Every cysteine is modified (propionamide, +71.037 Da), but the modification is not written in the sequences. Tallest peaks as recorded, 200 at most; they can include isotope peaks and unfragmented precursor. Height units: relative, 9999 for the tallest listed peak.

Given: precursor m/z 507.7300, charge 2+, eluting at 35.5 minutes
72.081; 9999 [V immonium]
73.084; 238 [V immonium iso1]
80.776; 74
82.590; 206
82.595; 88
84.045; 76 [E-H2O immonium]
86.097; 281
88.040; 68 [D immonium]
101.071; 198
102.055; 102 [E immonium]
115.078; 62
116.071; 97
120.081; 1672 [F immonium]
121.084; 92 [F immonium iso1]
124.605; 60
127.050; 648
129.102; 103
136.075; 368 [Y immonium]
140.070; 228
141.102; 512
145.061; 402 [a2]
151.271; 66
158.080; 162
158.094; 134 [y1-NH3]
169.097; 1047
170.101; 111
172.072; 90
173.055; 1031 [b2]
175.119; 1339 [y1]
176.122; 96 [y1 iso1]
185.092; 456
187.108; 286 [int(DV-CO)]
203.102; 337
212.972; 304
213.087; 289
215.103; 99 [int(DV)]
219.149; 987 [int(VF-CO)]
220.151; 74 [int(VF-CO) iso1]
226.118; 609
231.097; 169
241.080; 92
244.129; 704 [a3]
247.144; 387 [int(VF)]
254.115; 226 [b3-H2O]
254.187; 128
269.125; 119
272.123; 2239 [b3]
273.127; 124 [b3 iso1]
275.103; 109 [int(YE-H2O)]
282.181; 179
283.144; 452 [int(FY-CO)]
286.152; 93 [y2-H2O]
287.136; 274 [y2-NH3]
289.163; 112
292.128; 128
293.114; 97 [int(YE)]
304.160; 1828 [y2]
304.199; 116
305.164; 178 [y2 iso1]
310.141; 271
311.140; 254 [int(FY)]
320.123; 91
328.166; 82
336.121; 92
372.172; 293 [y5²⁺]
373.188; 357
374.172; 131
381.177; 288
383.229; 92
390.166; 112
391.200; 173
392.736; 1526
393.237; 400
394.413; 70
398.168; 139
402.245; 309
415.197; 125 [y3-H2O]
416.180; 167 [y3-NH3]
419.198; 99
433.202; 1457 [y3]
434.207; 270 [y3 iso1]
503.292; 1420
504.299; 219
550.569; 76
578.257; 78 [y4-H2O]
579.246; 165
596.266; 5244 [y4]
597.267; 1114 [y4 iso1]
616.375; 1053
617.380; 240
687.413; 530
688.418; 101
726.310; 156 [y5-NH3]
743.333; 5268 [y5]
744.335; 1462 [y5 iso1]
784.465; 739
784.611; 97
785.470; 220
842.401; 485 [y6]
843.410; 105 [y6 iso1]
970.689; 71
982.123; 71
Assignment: GDVFYEER (prob. 99%)
Chemical formula: C45H63N11O16 | Calculated mass: 1013.4454 Da | Precursor error: +0.0 ppm | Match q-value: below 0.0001 | Neutral mass: 1013.445 Da

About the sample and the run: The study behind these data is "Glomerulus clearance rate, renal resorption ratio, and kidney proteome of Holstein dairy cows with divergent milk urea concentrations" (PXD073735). Source species: Bos taurus. Peptides were generated by digestion with trypsin. What were the spectra measured on? Q Exactive HF.